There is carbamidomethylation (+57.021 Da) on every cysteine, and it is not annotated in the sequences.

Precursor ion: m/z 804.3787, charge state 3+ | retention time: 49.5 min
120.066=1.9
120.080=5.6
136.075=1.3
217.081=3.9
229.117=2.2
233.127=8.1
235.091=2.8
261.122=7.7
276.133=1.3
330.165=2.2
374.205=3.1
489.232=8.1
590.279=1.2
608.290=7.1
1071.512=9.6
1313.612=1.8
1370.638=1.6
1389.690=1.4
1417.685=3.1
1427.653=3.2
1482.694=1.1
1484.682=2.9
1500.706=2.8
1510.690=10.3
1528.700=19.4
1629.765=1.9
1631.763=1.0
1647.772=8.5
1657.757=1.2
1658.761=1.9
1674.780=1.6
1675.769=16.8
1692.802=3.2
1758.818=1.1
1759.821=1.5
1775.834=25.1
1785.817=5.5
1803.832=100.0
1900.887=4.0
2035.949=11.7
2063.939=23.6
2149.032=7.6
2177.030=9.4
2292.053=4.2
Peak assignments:
ion	m/z
y1 +T	120.066
y2 +D	235.091
y5 +PYL	608.290
b10	1071.512
b14	1313.612
b15 +G	1370.638
b16 +G	1427.653
b17 +T	1528.700
b18 +F	1675.769
b19 +Q	1803.832
b20 +P	1900.887
b21 +Y	2063.939
b22 +L	2177.030
b23 +D	2292.053
y2-H2O	217.081
y3-H2O	330.165
y5-H2O	590.279
b17-H2O	1510.690
b18-H2O	1657.757
b19-H2O	1785.817
a17	1500.706
a18	1647.772
a19	1775.834
a21	2035.949
a22	2149.032
internal LD	229.117
internal PY-CO	233.127
internal PY	261.122
internal FQ	276.133
internal PYL	374.205
internal PYLD	489.232
F immonium	120.080
Y immonium	136.075
b18-H2O 13C	1658.761
Putative peptide: [Acetyl]-ASADSRRVADGGGAGGTFQPYLDT
Probability: 90%
Modifications: acetylation on the N-terminus; Elemental formula: C101H155N31O38; Calculated monoisotopic mass: 2410.1149 Da; Mass error: -0.3 ppm; Share of listed intensity explained: 94%; Cleavages seen: 11 of 23; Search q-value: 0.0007; Protein match: Signal recognition particle receptor subunit beta (SRPRB, Q9Y5M8); Location: 2-25; Observed mass: 2410.114 Da; Stretches of unproven order: A1-D10, G11-A14

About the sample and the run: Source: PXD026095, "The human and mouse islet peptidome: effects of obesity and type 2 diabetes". Organisms in this study: Homo sapiens and Mus musculus. No protease was used to prepare these peptides. The peptides were measured on Q Exactive.